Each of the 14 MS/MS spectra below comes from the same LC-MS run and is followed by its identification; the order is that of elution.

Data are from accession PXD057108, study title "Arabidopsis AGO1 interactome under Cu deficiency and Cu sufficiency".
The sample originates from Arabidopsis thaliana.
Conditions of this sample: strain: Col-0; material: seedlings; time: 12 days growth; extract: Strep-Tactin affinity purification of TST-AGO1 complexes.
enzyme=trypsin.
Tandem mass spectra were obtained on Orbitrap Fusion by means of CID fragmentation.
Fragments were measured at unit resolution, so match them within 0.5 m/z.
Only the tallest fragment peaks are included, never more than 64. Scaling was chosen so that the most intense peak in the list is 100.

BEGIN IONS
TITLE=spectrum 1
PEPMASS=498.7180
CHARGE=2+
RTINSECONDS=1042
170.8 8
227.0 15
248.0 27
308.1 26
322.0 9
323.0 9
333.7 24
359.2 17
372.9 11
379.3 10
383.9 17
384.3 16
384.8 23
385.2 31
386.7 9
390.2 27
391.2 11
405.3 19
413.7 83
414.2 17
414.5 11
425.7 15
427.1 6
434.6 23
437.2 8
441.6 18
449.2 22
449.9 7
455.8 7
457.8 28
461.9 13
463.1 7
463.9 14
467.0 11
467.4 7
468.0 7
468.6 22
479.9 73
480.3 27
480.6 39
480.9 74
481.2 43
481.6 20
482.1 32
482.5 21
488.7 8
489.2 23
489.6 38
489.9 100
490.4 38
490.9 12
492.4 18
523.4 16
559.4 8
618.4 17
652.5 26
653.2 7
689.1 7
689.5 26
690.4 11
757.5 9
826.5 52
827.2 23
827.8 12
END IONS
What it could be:
1. C[+57.0215]M[+15.9949]AEVSQR (0.90)
Residues whose order the peaks leave open: C1-M2, S6-R8
Fragment assignments: [(390.2, "y3"), (489.2, "y4"), (618.4, "y5"), (689.5, "y6"), (308.1, "b2"), (379.3, "b3"), (489.9, "precursor-H2O++"), (690.4, "y6 isotope")]

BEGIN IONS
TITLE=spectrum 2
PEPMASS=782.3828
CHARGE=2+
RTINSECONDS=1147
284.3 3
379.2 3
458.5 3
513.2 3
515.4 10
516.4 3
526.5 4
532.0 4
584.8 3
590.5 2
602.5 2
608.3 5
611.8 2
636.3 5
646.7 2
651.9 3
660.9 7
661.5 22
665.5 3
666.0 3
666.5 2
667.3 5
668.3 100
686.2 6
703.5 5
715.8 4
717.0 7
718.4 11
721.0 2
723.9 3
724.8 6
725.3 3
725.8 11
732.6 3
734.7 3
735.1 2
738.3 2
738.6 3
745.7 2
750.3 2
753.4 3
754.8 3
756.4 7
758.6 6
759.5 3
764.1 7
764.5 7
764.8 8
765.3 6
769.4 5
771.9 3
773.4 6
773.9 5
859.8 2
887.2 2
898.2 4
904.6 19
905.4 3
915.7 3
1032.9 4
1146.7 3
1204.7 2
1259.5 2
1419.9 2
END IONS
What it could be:
1. KDSSNKGADNQLMR (0.99)
Residues whose order the peaks leave open: D2-K6, G7-D9, N10-R14
Fragment assignments: [(661.5, "y5"), (904.6, "y8"), (718.4, "y13++"), (515.4, "b5-NH3"), (516.4, "b5-NH3 isotope"), (905.4, "y8 isotope")]

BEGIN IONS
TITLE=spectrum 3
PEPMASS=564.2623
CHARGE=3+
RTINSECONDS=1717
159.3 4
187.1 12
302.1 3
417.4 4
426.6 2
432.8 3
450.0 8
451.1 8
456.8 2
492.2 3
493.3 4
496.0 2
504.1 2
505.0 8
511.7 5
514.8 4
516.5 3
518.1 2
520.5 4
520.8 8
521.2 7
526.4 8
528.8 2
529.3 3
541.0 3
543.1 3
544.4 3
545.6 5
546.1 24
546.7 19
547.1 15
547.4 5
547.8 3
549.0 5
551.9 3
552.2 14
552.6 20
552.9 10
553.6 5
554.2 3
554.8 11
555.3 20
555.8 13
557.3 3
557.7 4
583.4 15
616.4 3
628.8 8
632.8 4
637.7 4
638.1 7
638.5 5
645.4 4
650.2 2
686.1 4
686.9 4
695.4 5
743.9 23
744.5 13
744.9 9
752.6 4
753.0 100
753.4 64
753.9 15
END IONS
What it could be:
1. SVDDFSGKGNTGSYTR (0.99)
Residues whose order the peaks leave open: S1-V2, D4-T11, S13-R16
Fragment assignments: [(526.4, "y4"), (583.4, "y5"), (753.0, "y14++"), (187.1, "b2"), (302.1, "b3"), (554.8, "b11++"), (743.9, "y14-H2O++")]

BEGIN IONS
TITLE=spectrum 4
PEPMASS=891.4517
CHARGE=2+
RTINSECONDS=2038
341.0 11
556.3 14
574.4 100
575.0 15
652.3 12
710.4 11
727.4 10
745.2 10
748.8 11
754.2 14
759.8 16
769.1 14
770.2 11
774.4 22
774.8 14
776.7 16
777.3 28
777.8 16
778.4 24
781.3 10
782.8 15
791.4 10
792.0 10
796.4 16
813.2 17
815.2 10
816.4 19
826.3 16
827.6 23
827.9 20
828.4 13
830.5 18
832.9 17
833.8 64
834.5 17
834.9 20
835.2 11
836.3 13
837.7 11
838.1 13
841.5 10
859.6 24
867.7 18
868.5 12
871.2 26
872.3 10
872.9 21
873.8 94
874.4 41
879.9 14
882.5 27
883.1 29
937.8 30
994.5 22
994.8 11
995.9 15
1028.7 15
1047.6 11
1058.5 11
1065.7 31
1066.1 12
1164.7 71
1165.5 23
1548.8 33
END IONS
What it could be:
1. NSETSVVAGYTVPKDSK (0.99)
Residues whose order the peaks leave open: S2-V6, T11-V12, P13-D15, S16-K17
Fragment assignments: [(574.4, "y5"), (774.4, "y7"), (937.8, "y8"), (994.5, "y9"), (1065.7, "y10"), (1164.7, "y11"), (834.5, "y16++"), (1548.8, "b15"), (1047.6, "y10-H2O"), (882.5, "precursor-H2O++"), (1165.5, "y11 isotope")]

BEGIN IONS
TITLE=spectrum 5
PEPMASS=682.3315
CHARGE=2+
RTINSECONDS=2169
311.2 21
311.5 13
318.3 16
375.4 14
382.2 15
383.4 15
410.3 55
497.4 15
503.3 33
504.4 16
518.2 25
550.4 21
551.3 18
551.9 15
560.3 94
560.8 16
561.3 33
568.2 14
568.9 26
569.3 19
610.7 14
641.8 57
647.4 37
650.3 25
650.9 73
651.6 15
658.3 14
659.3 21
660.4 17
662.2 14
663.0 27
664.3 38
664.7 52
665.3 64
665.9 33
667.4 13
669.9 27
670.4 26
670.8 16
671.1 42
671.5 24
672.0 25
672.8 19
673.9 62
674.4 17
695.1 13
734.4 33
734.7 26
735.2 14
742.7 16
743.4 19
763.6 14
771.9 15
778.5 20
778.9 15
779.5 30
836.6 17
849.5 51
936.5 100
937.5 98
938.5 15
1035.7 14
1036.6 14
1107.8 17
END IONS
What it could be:
1. EQAVSAMESINGK (0.99)
Residues whose order the peaks leave open: E1-A3, S9-I10, N11-K13
Fragment assignments: [(318.3, "y3"), (518.2, "y5"), (647.4, "y6"), (778.5, "y7"), (849.5, "y8"), (936.5, "y9"), (1035.7, "y10"), (311.2, "b3-H2O"), (410.3, "b4-H2O"), (497.4, "b5-H2O"), (568.2, "b6-H2O"), (569.3, "b6-NH3")]

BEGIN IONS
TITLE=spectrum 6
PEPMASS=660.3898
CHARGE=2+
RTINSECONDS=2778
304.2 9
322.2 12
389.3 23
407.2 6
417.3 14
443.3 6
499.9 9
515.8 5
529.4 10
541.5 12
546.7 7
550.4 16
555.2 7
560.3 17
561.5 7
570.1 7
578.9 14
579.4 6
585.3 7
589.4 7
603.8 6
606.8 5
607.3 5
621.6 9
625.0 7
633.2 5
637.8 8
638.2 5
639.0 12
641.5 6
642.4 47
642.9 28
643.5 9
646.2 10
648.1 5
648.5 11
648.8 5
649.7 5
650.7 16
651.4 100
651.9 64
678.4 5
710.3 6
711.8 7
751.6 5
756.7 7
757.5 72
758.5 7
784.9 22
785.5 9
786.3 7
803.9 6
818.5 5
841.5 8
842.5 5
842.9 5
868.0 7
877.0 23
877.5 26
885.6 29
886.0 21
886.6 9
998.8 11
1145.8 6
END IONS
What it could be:
1. YGTIKDLQILR (0.99)
Residues whose order the peaks leave open: Q8-L10
Fragment assignments: [(529.4, "y4"), (642.4, "y5"), (757.5, "y6"), (885.6, "y7"), (998.8, "y8"), (499.9, "y8++"), (550.4, "y9++"), (578.9, "y10++"), (322.2, "b3"), (678.4, "b6"), (1145.8, "b10"), (541.5, "y9-H2O++"), (304.2, "b3-H2O"), (417.3, "b4-H2O"), (407.2, "a4"), (651.4, "precursor-H2O++"), (758.5, "y6 isotope")]

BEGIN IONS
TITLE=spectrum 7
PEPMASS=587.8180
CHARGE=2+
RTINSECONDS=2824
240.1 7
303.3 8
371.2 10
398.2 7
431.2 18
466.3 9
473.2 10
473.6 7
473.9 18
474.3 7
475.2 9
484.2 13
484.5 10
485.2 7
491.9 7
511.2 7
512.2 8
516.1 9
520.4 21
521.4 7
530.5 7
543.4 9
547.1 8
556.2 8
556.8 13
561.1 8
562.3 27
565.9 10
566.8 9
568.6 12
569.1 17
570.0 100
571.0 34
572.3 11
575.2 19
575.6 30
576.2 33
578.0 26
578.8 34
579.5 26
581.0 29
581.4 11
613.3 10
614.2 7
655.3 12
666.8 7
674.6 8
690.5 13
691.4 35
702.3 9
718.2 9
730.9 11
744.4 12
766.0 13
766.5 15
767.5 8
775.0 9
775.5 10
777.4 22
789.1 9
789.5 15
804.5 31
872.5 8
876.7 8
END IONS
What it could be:
1. GSLLLEMQQR (0.99)
Residues whose order the peaks leave open: G1-L4, Q9-R10
Fragment assignments: [(303.3, "y2"), (431.2, "y3"), (562.3, "y4"), (691.4, "y5"), (804.5, "y6"), (371.2, "b4"), (744.4, "b7"), (872.5, "b8"), (240.1, "b3-H2O"), (466.3, "b5-H2O"), (578.8, "precursor-H2O++")]

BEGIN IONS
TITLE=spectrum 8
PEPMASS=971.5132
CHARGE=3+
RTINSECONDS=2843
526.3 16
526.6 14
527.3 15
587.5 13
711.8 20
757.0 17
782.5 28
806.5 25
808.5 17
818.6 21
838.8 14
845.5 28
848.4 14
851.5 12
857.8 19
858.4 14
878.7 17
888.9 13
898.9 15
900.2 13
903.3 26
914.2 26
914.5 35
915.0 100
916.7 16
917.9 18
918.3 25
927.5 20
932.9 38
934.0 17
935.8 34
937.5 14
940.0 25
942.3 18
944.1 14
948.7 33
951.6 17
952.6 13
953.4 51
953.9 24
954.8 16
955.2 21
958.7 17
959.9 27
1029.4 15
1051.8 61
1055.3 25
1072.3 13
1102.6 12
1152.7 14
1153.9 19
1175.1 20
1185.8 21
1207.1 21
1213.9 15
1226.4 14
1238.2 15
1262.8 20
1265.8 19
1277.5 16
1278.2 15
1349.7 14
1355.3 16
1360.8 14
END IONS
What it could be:
1. VFDTTLRDGEQSPGGSLTPPQKLEIAR (0.90)
Residues whose order the peaks leave open: V1-D8, G9-Q11, P13-S16, Q21-R27
Fragment assignments: [(857.8, "y7"), (1051.8, "y9"), (526.6, "y9++"), (1152.7, "y10"), (1265.8, "y11"), (782.5, "y15++"), (948.7, "b8"), (1262.8, "b11"), (1349.7, "b12")]

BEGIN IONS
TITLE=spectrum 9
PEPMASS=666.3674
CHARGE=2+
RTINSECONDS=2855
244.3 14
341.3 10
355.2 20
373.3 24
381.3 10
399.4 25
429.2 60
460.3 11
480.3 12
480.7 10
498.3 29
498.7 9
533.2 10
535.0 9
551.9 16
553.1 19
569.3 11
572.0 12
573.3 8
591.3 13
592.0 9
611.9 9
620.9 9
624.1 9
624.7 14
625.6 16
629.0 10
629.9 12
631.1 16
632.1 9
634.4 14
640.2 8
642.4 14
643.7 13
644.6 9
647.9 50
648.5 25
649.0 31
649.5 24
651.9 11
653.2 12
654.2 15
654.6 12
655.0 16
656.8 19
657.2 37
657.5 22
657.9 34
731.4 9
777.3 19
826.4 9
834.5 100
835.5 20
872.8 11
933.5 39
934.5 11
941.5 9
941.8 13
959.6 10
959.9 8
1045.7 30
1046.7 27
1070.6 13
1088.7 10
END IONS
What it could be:
1. VSVLVGSVMSEPK (0.99)
Residues whose order the peaks leave open: V1-V3, P12-K13
Fragment assignments: [(244.3, "y2"), (373.3, "y3"), (460.3, "y4"), (591.3, "y5"), (777.3, "y7"), (834.5, "y8"), (933.5, "y9"), (1046.7, "y10"), (399.4, "b4"), (498.3, "b5"), (642.4, "b7"), (959.6, "b10"), (1088.7, "b11"), (381.3, "b4-H2O"), (480.3, "b5-H2O"), (1070.6, "b11-H2O"), (573.3, "y5-H2O or y11++"), (657.2, "precursor-H2O++"), (835.5, "y8 isotope"), (934.5, "y9 isotope")]

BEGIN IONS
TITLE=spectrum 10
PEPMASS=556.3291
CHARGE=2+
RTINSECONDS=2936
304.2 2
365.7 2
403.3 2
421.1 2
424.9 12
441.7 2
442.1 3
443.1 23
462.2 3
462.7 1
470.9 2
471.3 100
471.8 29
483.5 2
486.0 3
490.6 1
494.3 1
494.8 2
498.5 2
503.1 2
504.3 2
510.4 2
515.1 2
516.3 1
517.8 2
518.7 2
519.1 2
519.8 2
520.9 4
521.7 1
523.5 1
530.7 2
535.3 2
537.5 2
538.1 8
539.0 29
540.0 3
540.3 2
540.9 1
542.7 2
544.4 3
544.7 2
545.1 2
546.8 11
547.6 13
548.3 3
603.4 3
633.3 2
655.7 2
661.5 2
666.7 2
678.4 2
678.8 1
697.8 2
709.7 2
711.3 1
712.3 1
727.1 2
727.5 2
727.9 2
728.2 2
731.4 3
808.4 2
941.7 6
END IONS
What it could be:
1. GIPLQSIVER (0.99)
Residues whose order the peaks leave open: G1-I2, P3-L4, S6-I7, V8-R10
Fragment assignments: [(403.3, "y3"), (603.4, "y5"), (731.4, "y6"), (941.7, "y8"), (471.3, "y8++"), (547.6, "precursor-H2O++")]

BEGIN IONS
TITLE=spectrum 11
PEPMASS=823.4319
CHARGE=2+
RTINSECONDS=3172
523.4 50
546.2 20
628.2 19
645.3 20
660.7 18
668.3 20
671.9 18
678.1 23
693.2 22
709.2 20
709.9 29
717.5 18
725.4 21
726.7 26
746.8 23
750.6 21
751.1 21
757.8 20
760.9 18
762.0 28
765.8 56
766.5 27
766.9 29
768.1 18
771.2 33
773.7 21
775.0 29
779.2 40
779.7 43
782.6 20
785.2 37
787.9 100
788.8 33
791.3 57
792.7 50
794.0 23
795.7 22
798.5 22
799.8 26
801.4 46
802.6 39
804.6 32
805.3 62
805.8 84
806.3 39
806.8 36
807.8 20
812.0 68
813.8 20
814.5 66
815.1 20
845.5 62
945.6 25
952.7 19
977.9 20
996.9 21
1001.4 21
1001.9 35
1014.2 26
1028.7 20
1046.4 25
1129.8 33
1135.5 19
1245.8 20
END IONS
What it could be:
1. NPSFAGAGVVTVEEIR (0.99)
Residues whose order the peaks leave open: P2-A5, G6-A7, G8-V9, V10-R16
Fragment assignments: [(845.5, "y7"), (1001.9, "y9"), (1129.8, "y11"), (766.5, "y15++"), (801.4, "b9"), (645.3, "b7 or y5"), (814.5, "precursor-H2O++")]

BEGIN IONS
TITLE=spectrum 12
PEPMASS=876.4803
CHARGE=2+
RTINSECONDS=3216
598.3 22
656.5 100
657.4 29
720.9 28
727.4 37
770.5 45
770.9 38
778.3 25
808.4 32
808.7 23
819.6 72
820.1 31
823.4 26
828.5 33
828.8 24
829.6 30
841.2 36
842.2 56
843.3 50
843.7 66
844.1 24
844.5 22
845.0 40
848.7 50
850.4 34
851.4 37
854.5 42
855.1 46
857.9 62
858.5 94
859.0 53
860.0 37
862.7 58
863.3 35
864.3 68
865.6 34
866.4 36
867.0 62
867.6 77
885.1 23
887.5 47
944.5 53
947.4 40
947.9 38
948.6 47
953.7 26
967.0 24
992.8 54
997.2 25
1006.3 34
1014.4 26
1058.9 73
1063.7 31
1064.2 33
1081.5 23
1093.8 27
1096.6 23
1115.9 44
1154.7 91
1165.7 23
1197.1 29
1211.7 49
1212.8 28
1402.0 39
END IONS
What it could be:
1. VLVTGAGPLGC[+57.0215]APAELAR (0.90)
Residues whose order the peaks leave open: V1-L2, T4-A6, P8-L9, P13-R18
Fragment assignments: [(656.5, "y6"), (727.4, "y7"), (887.5, "y8"), (944.5, "y9"), (1154.7, "y11"), (1211.7, "y12"), (720.9, "y15++"), (770.5, "y16++"), (598.3, "b7"), (865.6, "b10"), (1096.6, "b12"), (1165.7, "a13"), (867.6, "precursor-H2O++"), (657.4, "y6 isotope"), (1212.8, "y12 isotope")]

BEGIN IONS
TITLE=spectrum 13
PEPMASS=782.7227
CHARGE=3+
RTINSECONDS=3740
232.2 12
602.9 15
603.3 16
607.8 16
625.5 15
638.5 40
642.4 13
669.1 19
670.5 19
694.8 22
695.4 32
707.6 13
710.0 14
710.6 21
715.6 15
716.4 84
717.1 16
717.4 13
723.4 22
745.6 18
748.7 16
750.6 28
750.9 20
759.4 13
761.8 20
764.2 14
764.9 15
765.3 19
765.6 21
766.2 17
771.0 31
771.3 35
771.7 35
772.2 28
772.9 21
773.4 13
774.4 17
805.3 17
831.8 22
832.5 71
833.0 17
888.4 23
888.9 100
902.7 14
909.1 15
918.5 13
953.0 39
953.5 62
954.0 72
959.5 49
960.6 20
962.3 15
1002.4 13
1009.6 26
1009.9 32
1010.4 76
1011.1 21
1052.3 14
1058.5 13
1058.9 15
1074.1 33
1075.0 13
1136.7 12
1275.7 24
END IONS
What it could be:
1. LSQLELYC[+57.0215]YNLDKTIGEMR (0.90)
Residues whose order the peaks leave open: L1-S2, Y9-R19
Fragment assignments: [(670.5, "y11++"), (750.6, "y12++"), (831.8, "y13++"), (888.4, "y14++"), (953.0, "y15++"), (1009.9, "y16++"), (716.4, "y17+++")]

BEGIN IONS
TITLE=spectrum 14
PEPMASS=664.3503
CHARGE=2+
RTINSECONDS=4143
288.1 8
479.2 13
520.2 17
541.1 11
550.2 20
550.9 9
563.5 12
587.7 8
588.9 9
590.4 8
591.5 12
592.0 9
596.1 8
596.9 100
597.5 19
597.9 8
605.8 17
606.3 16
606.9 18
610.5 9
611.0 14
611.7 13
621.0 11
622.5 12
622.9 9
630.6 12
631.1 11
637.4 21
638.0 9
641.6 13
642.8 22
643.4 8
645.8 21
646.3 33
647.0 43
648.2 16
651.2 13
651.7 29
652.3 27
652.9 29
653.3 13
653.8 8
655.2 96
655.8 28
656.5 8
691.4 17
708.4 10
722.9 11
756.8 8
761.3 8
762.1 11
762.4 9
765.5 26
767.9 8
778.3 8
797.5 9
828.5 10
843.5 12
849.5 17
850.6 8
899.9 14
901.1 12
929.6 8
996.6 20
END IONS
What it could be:
1. FQSTVQSAFTLV (0.90)
Residues whose order the peaks leave open: F1-V5, T10-V12
Fragment assignments: [(479.2, "y4"), (637.4, "y6"), (765.5, "y7"), (563.5, "b5"), (691.4, "b6"), (778.3, "b7"), (849.5, "b8"), (996.6, "b9"), (655.2, "precursor-H2O++"), (850.6, "b8 isotope")]